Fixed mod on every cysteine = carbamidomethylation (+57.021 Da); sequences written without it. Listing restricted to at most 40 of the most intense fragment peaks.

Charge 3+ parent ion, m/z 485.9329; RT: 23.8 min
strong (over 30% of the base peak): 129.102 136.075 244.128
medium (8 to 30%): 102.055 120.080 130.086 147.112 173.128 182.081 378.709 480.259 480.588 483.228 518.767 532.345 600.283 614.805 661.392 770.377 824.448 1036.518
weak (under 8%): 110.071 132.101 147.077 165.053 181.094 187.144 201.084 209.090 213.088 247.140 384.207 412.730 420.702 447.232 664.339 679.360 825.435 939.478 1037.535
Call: KKYPDYESKGIK - very strong
Calculated mass: 1454.7769 Da
Mass error: -0.0 ppm
Precursor neutral mass: 1454.777 Da
Annotation: 102.055 immonium E, 129.102 b2++, 130.086 y1-NH3, 136.075 immonium Y, 147.112 y1, 213.088 internal PD, 412.730 y7++, 480.259 p-NH3+++, 518.767 y9++, 532.345 y5, 661.392 y6, 664.339 y11++, 824.448 y7, 939.478 y8, 1036.518 y9

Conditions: Derived from Homo sapiens. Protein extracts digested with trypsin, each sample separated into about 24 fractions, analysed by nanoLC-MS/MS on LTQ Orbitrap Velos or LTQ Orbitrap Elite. Fragmentation technique: HCD.